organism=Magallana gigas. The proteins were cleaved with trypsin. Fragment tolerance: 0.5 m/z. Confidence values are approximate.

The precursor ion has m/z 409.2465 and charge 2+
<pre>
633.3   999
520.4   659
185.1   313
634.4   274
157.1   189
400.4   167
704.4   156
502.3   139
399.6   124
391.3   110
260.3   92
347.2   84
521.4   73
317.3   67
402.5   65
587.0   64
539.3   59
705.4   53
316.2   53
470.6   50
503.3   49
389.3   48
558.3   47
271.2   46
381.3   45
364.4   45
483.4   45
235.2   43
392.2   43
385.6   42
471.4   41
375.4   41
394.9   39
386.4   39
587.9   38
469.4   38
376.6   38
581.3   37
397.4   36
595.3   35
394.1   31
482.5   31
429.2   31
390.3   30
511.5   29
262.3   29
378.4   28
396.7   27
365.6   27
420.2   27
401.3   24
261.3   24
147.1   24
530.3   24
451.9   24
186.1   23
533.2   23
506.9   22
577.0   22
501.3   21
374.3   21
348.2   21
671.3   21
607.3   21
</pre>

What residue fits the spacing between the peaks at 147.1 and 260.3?
Gap 113.2: leucine or isoleucine (L/I), residue mass 113.1.

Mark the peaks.
633.3: y5
185.1: b2
634.4: y5 isotope
157.1: a2
400.4: precursor-H2O++
704.4: y6
502.3: y4
260.3: y2
705.4: y6 isotope
316.2: b3
503.3: y4 isotope
389.3: y3
558.3: b5
429.2: b4
147.1: y1
671.3: b6

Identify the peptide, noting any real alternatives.
LAMLELK
Conf.: 98%

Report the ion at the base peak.
The peak at m/z 633.3 comes from y5, that is, the last 5 residues (MLELK), charge 1+.

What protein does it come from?
Cytochrome P450 3A24 (A0A8W8KVE5), residues 465 to 471 (shared; other genes: 1).